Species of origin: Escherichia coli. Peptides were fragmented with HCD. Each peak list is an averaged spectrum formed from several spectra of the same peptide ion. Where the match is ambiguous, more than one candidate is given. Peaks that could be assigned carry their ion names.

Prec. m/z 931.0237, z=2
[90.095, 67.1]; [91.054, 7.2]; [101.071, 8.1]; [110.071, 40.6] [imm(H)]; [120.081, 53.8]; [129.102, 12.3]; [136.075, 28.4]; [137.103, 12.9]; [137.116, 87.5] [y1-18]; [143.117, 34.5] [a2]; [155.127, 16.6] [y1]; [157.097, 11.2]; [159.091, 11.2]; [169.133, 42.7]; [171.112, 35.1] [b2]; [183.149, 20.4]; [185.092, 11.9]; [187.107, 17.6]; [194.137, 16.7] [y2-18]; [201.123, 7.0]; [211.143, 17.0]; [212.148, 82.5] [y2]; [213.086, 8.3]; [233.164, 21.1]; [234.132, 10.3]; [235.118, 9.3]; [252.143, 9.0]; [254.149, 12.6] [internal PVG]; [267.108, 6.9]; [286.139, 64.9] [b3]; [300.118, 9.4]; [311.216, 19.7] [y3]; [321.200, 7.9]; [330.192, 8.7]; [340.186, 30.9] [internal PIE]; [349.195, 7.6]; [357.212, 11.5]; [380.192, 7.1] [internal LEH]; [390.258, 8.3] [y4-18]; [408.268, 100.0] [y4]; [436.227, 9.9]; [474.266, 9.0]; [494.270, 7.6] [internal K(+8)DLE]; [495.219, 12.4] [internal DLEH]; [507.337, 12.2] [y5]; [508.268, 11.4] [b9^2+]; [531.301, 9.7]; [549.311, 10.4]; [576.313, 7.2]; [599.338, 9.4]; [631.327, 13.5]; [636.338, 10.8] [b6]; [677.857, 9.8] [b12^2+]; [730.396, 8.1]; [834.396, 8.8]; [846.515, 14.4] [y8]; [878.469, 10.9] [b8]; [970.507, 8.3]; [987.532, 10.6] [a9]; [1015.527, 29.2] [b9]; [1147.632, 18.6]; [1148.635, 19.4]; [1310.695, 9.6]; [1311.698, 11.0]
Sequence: GLDVK(+8)DLEHPIEVPVGK(+8) - 0.99
Modified residues: a heavy SILAC label on K5 and a heavy SILAC label on K17
Theoretical neutral mass: 1860.0328 Da
Share of listed intensity explained: 54%
Residues the ladder does not order: G1-L2, V4-D6, L7-E8, P10-E12